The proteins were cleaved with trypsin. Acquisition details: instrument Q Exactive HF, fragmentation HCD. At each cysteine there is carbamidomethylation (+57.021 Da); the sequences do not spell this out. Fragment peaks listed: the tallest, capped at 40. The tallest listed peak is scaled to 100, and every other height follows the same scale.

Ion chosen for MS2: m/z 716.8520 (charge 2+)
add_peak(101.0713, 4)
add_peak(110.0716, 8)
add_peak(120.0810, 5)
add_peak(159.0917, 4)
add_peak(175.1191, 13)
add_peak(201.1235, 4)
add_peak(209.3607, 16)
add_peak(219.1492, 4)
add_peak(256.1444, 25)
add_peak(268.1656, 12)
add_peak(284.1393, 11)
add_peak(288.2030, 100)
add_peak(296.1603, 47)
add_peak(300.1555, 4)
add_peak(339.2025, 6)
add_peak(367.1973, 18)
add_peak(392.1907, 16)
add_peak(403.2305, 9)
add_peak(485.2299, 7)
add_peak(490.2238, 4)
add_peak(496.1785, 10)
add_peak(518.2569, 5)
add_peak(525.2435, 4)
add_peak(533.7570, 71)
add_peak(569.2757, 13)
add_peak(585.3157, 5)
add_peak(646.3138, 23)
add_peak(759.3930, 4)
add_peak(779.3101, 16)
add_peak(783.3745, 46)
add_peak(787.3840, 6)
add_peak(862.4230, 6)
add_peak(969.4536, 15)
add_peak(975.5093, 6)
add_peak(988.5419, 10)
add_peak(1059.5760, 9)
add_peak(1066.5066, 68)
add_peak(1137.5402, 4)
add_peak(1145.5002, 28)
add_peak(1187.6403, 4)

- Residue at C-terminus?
  Arginine, R.

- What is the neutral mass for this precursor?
  1431.689 Da, from (m/z − 1.00728) × 2.

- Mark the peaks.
  175.1191 y1 +R, 288.2030 y2 +L, 403.2305 y3 +D, 518.2569 y4 +D, 646.3138 y5 +Q, 783.3745 y6 +H, 392.1907 y6^2, 969.4536 y7 +W, 485.2299 y7^2, 1066.5066 y8 +P, 533.7570 y8^2, 1137.5402 y9 +A, 569.2757 y9^2, 296.1603 b3 +(-17.03)-QAL, 367.1973 b4 +A, 787.3840 b7 +PWH, 1145.5002 b10 +QDD, 525.2435 y8-NH3^2, 268.1656 a3, 339.2025 a4, 759.3930 a7, 256.1444 internal PW-CO, 284.1393 internal PW, 496.1785 internal HQDD, 779.3101 internal PWHQDD, 101.0713 Imm-Q, 110.0716 Imm-H, 159.0917 Imm-W

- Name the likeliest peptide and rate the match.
  - (-17.03)-QALAPWHQDDLR (0.99)

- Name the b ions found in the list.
  b3, b4, b7 and b10.

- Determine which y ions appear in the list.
  y1, y2, y3, y4, y5, y6, y7, y8 and y9.

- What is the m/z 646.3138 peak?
  For m/z 646.3138, the assignment is y5: the last 5 residues (QDDLR), charge 1+.

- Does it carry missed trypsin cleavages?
  Zero missed sites.